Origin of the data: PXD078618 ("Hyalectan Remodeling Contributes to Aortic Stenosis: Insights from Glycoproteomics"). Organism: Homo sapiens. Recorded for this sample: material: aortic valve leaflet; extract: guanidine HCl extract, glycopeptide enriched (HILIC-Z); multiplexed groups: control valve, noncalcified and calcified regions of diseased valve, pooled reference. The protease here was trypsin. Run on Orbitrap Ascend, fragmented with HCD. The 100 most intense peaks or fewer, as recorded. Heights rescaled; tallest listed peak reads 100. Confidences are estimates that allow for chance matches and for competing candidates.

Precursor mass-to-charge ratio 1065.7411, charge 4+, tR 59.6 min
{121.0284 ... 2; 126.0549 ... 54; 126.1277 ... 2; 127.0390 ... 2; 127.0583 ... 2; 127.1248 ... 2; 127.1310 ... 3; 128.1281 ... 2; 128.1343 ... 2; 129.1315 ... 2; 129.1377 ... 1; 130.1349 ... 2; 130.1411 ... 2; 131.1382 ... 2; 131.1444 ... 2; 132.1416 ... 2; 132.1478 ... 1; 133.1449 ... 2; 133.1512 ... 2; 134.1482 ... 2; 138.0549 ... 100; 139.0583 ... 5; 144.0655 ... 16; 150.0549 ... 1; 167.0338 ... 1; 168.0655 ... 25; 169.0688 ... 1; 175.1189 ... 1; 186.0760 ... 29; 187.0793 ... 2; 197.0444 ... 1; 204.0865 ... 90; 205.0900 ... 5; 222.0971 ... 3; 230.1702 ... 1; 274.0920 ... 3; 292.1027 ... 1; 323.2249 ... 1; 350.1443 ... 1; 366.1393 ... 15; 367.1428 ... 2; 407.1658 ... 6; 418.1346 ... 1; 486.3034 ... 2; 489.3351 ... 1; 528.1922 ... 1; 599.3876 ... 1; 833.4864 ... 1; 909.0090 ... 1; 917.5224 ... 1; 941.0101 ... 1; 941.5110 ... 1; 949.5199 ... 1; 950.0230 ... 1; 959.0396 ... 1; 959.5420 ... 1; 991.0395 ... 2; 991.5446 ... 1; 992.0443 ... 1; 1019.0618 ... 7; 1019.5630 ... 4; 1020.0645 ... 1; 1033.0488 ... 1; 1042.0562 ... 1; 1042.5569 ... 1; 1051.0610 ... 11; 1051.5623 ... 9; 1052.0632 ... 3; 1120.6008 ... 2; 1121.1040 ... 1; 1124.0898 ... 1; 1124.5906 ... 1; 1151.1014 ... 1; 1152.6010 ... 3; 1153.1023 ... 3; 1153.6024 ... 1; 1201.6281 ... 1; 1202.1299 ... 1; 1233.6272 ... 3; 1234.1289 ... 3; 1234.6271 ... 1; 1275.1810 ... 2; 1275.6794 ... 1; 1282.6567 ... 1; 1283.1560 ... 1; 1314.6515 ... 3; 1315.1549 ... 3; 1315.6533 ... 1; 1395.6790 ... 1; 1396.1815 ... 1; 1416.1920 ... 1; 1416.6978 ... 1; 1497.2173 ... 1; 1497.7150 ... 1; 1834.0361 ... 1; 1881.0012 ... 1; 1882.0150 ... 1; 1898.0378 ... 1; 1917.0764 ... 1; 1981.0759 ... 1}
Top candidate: [TMTpro]-M[Oxidation]IENGSLSFLPTLR plus an N-glycan near 2362 Da; its composition is open
Probability correct: 0.90
Fragment matches: 126.1277 [reporter]; 127.1248 [reporter]; 127.1310 [reporter]; 128.1281 [reporter]; 128.1343 [reporter]; 129.1315 [reporter]; 129.1377 [reporter]; 130.1349 [reporter]; 130.1411 [reporter]; 131.1382 [reporter]; 131.1444 [reporter]; 132.1416 [reporter]; 132.1478 [reporter]; 133.1449 [reporter]; 133.1512 [reporter]; 134.1482 [reporter]; 138.0549 [HexNAc fragment oxonium]; 139.0583 [HexNAc fragment oxonium isotope]; 144.0655 [HexNAc fragment oxonium]; 168.0655 [HexNAc-2H2O oxonium]; 169.0688 [HexNAc-2H2O oxonium isotope]; 175.1189 [y1]; 186.0760 [HexNAc-H2O oxonium]; 187.0793 [HexNAc-H2O oxonium isotope]; 204.0865 [HexNAc oxonium]; 205.0900 [HexNAc oxonium isotope]; 366.1393 [HexHexNAc oxonium]; 367.1428 [HexHexNAc oxonium isotope]; 486.3034 [y4]; 528.1922 [Hex2HexNAc oxonium]; 949.5199 [Y0^2]; 950.0230 [Y0^2 isotope]; 1051.0610 [Y1^2]; 1051.5623 [Y1^2 isotope]; 1052.0632 [Y1^2 2nd isotope]; 1124.0898 [Y1+Fuc^2]; 1124.5906 [a8]; 1152.6010 [b8]; 1153.6024 [b8 isotope]; 1233.6272 [Y3^2]; 1234.1289 [Y3^2 isotope]; 1234.6271 [Y3^2 2nd isotope]; 1314.6515 [Y4^2]; 1315.1549 [Y4^2 isotope]; 1315.6533 [Y4^2 2nd isotope]; 1898.0378 [Y0]